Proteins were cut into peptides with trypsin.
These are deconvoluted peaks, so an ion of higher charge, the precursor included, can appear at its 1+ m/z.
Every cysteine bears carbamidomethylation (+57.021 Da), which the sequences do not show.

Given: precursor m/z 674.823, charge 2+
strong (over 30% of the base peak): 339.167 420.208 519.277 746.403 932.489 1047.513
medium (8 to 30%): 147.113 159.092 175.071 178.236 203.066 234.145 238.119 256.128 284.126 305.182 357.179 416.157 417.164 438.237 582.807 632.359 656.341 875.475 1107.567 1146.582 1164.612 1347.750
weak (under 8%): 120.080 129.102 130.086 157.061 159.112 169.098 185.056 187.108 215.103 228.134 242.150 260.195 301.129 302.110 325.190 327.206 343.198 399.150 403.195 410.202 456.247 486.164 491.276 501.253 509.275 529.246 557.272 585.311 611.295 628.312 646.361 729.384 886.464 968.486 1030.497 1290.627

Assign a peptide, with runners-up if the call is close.
#1 DSVDWNLVDASK 99%

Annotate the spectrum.
1047.513 y9 | 932.489 y8 | 746.403 y7 | 420.208 y4 | 519.277 y5 | 284.126 b3-H2O | 203.066 b2 | 175.071 a2 | 305.182 y3 | 417.164 b4 | 632.359 y6 | 159.092 imm(W) | 416.157 internal DWN | 147.113 y1 | 234.145 y2 | 1146.582 y10 | 129.102 y1-H2O | 215.103 internal VD | 187.108 internal SV | 729.384 y7-NH3 | 169.098 internal SV-H2O | 399.150 b4-H2O | 130.086 y1-NH3 | 228.134 internal NL | 185.056 b2-H2O | 301.129 internal WN | 159.112 internal SV-CO | 327.206 internal NLV

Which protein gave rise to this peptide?
SFRICE_006553 (SFRICE_006553, A0A2H1WDI8, Spodoptera frugiperda), residues 137 to 148 (other genes whose proteins hold it: 2).

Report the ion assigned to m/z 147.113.
Peak m/z 147.113 -> y1: the last residue (K), charge 1+.

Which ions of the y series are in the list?
y1, y2, y3, y4, y5, y6, y7, y8, y9 and y10.